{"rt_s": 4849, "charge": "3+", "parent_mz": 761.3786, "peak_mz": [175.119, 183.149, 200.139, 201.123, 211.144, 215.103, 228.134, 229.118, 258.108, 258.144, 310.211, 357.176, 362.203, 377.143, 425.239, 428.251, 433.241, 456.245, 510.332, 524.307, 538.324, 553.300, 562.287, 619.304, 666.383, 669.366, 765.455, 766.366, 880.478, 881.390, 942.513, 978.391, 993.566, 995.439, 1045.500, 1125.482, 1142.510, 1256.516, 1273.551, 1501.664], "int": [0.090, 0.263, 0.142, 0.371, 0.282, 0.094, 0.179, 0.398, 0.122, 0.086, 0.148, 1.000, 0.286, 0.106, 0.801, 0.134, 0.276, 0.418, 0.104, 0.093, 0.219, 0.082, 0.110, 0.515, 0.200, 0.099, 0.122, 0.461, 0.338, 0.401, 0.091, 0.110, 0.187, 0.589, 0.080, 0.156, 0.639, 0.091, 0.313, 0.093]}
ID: VEQVPIVDIM[+15.9949]FNDFGEASQK
Assignment confidence: 90%
Runners-up: n/a
Modified residues: oxidation on M10 | Calculated monoisotopic mass: 2281.0936 Da | Backbone bonds with an ion: 15 of 19 | Protein match: Collagen alpha-1(V) chain (COL5A1, P20908) | Taxon: Homo sapiens | Neutral mass: 2281.114 Da | Stretches of unproven order: V1-E2, N12-D13, S18-K20
Peaks accounted for: 362.203 y3 | 433.241 y4 | 562.287 y5 | 619.304 y6 | 766.366 y7 | 995.439 y9 | 1142.510 y10 | 229.118 b2 | 357.176 b3 | 456.245 b4 | 553.300 b5 | 666.383 b6 | 765.455 b7 | 880.478 b8 | 993.566 b9 | 258.144 y2-NH3 | 1125.482 y10-NH3 | 201.123 a2 | 428.251 a4 | 183.149 int PI-CO | 200.139 int QV-CO | 211.144 int PI | 215.103 int VD | 228.134 int QV | 258.108 int EQ | 310.211 int VPI | 377.143 int FND | 425.239 int PIVD | 538.324 int PIVDI

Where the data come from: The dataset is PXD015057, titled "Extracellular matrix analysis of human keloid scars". The sample is from Homo sapiens. Conditions of this sample: material: dermis (de-epithelialized skin); extract: 0.5 M sodium chloride (loosely bound ECM fraction). Protease: trypsin. MS instrument: Q Exactive.